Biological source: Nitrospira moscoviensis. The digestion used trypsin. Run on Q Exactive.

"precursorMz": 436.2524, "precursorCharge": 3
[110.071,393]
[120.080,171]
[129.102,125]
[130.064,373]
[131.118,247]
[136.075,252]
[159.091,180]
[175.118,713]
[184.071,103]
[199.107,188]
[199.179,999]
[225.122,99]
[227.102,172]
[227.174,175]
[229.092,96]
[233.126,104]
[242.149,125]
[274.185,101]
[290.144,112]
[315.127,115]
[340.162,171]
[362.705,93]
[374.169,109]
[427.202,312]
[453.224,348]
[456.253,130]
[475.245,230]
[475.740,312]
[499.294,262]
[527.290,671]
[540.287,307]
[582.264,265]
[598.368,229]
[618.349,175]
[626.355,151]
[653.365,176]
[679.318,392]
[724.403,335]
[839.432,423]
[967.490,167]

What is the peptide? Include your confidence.
1. LIIQDALLHDR (prob. 99%)

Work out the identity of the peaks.
175.12 = y(1), 290.14 = y(2), 427.20 = y(3), 540.29 = y(4), 653.37 = y(5), 724.40 = y(6), 362.71 = y(6) 2+, 839.43 = y(7), 967.49 = y(8), 227.17 = b(2), 475.25 = y(8)-H2O 2+, 199.18 = a(2), 242.15 = IQ internal, 315.13 = QDA internal, 110.07 = Imm-H
Probably co-isolated: DRLAAVPEFMR [z=3] - 453.22 = y(3), 456.25 = b(4), 527.29 = b(5), 582.26 = y(4), 626.36 = b(6), 679.32 = y(5)